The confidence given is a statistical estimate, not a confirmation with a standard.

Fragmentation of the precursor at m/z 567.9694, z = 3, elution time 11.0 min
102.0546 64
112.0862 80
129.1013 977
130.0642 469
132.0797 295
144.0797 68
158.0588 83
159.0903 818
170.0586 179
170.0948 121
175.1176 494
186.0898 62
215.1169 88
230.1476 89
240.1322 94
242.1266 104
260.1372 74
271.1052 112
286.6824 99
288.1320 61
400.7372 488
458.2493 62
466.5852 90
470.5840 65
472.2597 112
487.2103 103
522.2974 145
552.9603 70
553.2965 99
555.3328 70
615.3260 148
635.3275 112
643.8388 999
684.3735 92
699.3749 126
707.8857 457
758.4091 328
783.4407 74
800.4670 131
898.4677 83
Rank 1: WTKGGEKDVEQIRR
Conf.: 99%
Formula: C73H120N24O23
Monoisotopic mass: 1700.8958 Da
Precursor error: -5.5 ppm
Bonds covered: 9 of 13
Organism: Streptomyces coelicolor
Observed mass: 1700.886 Da
Residues the ladder does not order: G5-E6, V9-E10, Q11-R13
Identified fragments:
Imm-E	102.0546
Imm-R-NH3	112.0862
Imm-W	159.0903
y1	175.1176
TK internal	230.1476
a2	260.1372
y4(2+)	286.6824
b2	288.1320
y6(2+)	400.7372
y7(2+)	458.2493
y12(3+)	472.2597
y8(2+)	522.2974
y4-NH3	555.3328
y10(2+)	615.3260
y11-NH3(2+)	635.3275
y11(2+)	643.8388
y5-NH3	684.3735
y12-NH3(2+)	699.3749
y12(2+)	707.8857
y13(2+)	758.4091
y6-NH3	783.4407
y6	800.4670
y7-NH3	898.4677

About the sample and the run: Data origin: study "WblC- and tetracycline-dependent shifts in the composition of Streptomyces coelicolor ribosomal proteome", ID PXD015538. Organism(s): Streptomyces coelicolor A3(2). Protein digestion was performed with trypsin. Setup: Q Exactive, HCD.